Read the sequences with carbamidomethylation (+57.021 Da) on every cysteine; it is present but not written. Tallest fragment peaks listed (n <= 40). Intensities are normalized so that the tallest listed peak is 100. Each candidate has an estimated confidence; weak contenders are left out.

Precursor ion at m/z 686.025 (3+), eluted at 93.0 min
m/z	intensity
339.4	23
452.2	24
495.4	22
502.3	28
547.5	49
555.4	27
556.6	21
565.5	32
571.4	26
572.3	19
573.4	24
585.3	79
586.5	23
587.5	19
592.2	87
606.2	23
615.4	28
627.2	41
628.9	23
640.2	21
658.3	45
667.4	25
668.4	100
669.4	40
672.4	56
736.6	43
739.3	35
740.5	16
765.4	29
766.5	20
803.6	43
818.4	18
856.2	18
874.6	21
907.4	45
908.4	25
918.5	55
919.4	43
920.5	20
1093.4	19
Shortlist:
1. LPQGVTWESLAAMSPEAIR, 0.90
Formula: C91H146N24O28S; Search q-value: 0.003; Organism: Myxococcus xanthus
Fragment matches: 585.3 y(5), 672.4 y(6), 803.6 y(7), 874.6 y(8), 573.4 y(11)++, 339.4 b(3), 495.4 b(5), 592.2 b(11)++, 627.2 b(12)++, 736.6 b(14)++, 628.9 y(12)-H2O++, 765.4 b(7)-NH3, 547.5 b(10)-H2O++, 586.5 y(5) iso1

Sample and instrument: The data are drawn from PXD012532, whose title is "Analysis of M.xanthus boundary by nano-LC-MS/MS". Sampled organism(s): Myxococcus xanthus DK 1622. The sample: strain: DK1622; material: colony cells from interaction zone; medium: CTT agar (1.5%); pairing: wild type with wild type (non-boundary); genotype: wild type. For digestion, trypsin was used. Spectra from LTQ Orbitrap Velos, fragmentation method CID. Expect fragment mass errors of up to 0.5 m/z.